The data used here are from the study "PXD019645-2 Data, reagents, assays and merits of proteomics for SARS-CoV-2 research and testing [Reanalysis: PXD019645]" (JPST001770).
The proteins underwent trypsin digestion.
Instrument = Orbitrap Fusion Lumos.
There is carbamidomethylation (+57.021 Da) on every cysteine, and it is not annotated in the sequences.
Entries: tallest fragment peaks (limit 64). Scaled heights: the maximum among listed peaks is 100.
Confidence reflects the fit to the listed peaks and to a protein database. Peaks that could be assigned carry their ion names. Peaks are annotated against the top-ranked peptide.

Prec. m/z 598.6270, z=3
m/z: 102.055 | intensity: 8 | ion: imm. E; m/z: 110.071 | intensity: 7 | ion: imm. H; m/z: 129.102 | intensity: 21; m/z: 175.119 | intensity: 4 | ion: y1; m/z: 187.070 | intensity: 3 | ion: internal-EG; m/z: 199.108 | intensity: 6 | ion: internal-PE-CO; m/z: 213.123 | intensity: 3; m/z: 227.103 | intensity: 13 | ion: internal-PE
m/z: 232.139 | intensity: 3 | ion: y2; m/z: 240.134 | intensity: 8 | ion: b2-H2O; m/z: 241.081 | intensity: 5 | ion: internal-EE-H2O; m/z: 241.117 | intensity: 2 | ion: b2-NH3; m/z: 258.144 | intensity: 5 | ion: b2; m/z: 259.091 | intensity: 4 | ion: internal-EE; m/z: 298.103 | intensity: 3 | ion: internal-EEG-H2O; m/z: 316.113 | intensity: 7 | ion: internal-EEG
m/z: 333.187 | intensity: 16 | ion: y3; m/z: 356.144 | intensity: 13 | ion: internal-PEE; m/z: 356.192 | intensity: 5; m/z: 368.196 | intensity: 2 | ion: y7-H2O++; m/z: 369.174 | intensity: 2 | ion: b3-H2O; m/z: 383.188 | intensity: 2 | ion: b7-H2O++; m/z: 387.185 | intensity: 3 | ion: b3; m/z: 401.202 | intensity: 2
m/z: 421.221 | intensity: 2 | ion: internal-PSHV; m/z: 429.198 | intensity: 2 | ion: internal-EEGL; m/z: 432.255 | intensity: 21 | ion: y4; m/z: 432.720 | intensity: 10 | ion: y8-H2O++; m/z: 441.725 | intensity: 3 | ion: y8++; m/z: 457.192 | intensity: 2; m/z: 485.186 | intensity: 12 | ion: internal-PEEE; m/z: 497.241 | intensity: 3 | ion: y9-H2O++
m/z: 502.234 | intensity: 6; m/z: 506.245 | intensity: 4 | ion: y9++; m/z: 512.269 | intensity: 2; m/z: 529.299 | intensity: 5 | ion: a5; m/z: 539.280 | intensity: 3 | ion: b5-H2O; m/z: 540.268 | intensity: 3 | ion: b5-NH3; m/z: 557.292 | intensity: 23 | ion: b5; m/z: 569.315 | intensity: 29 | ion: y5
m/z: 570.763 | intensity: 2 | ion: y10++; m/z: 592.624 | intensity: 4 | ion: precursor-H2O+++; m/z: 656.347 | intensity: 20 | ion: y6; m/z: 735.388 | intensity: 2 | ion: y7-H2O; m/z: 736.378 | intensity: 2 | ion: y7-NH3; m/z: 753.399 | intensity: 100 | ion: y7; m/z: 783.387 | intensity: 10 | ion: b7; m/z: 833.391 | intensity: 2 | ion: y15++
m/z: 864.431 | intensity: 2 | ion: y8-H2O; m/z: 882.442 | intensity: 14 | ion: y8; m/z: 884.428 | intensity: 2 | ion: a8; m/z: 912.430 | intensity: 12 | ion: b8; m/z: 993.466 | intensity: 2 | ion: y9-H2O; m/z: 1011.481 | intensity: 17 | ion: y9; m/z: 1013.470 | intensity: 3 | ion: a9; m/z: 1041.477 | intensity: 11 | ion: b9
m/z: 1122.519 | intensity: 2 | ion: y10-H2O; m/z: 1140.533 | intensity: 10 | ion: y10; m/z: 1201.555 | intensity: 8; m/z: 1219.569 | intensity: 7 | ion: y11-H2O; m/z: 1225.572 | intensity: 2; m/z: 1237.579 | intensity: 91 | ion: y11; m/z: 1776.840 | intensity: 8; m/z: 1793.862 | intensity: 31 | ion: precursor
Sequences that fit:
* KEEGLPEEEPSHVTGR, 99%
PTMs: none; Formula: C75H120N22O29; Explained intensity: 91%; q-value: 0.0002; Observed mass: 1792.859 Da; Order not shown by the fragments: G4-L5